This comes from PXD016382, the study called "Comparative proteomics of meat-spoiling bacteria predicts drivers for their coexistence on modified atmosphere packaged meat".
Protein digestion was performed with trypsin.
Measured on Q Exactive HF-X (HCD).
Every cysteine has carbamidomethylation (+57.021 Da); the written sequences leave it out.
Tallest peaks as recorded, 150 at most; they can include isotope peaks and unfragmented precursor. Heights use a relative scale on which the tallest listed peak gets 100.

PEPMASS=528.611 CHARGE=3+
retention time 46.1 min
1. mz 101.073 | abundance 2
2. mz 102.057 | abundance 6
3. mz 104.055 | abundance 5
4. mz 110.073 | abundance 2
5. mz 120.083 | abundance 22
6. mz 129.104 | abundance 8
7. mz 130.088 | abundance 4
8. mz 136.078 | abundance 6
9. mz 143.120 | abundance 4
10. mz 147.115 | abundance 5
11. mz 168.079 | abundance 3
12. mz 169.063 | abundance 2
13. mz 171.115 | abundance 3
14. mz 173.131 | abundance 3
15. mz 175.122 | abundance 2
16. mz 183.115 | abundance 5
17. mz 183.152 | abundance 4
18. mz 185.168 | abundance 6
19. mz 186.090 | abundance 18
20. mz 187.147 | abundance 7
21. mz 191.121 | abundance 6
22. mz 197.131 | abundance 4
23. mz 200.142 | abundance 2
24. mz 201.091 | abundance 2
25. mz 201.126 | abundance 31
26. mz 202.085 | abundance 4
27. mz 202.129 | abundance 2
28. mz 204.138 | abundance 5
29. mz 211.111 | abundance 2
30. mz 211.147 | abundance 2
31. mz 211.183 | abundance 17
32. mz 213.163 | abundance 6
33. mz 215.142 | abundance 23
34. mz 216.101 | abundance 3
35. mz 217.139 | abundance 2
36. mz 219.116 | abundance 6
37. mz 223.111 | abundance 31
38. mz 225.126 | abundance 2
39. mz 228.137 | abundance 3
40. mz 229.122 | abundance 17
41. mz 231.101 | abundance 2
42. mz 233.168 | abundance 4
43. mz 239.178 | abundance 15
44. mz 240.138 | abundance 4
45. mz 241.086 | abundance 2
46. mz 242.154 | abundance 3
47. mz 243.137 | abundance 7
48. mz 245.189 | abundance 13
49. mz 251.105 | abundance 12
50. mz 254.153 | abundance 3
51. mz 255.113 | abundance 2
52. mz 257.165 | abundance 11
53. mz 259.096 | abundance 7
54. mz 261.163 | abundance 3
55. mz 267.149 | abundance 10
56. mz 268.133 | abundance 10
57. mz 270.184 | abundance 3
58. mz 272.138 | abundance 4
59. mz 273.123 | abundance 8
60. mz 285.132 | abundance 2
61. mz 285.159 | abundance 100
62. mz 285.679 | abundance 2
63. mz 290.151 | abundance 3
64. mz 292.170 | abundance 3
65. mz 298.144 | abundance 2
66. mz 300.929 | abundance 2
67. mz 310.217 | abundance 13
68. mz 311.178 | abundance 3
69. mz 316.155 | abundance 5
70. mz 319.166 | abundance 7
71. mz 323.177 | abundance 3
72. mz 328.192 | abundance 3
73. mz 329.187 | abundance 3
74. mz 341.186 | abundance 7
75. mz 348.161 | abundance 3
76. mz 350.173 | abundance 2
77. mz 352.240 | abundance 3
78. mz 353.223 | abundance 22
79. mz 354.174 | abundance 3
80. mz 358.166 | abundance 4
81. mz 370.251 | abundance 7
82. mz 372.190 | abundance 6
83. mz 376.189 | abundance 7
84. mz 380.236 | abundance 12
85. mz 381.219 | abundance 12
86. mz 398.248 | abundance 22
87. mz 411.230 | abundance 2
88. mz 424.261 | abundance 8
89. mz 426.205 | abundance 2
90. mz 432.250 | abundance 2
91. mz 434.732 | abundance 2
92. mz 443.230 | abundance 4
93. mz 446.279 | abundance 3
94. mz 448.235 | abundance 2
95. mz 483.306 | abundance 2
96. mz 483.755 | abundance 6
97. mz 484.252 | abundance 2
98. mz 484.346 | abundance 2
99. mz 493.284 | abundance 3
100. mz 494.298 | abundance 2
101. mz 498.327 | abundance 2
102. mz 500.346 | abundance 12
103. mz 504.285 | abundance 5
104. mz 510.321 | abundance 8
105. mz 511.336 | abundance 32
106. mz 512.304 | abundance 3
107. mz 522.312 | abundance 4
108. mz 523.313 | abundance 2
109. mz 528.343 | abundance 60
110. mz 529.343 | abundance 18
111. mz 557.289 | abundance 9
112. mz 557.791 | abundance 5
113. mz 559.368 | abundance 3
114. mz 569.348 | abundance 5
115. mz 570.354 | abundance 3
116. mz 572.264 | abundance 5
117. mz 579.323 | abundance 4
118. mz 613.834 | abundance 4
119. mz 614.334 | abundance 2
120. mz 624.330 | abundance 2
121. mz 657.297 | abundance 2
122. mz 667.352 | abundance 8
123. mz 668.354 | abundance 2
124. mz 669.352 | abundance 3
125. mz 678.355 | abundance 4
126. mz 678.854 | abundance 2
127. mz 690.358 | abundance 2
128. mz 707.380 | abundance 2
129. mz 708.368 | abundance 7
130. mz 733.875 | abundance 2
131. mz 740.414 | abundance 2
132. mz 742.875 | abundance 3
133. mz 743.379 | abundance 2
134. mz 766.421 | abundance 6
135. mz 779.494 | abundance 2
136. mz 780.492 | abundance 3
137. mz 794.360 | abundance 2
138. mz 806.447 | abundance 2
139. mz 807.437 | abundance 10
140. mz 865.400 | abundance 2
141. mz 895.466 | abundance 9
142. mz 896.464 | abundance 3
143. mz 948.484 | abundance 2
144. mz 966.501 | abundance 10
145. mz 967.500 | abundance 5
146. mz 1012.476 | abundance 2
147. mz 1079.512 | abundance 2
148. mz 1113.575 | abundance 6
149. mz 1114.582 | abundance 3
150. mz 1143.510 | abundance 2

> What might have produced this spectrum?
VEELFAEVYKNDK
P(correct): 0.99
Also possible: none found

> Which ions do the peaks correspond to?
147.115 y1 +K, 376.189 y3 +ND, 504.285 y4 +K, 667.352 y5 +Y, 766.421 y6 +V, 895.466 y7 +E, 448.235 y7++, 966.501 y8 +A, 483.755 y8++, 1113.575 y9 +F, 557.289 y9++, 613.834 y10++ +L, 678.355 y11++ +E, 742.875 y12++ +E, 229.122 b2 +VE, 358.166 b3 +E, 129.104 y1-H2O, 130.088 y1-NH3, 948.484 y8-H2O, 669.352 y11-H2O++, 733.875 y12-H2O++, 211.111 b2-H2O, 201.126 a2, 348.161 internal FAE, 102.057 imm. E, 120.083 imm. F, 136.078 imm. Y, 202.129 a2 isotope, 484.252 y8++ isotope, 557.791 y9++ isotope, 614.334 y10++ isotope, 668.354 y5 isotope, 678.854 y11++ isotope, 743.379 y12++ isotope, 896.464 y7 isotope, 967.500 y8 isotope, 1114.582 y9 isotope

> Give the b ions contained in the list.
b2 and b3.

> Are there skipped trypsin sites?
Yes, 1; the enzyme did not cut after K10.

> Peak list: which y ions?
y1, y3, y4, y5, y6, y7, y8, y9, y10, y11 and y12.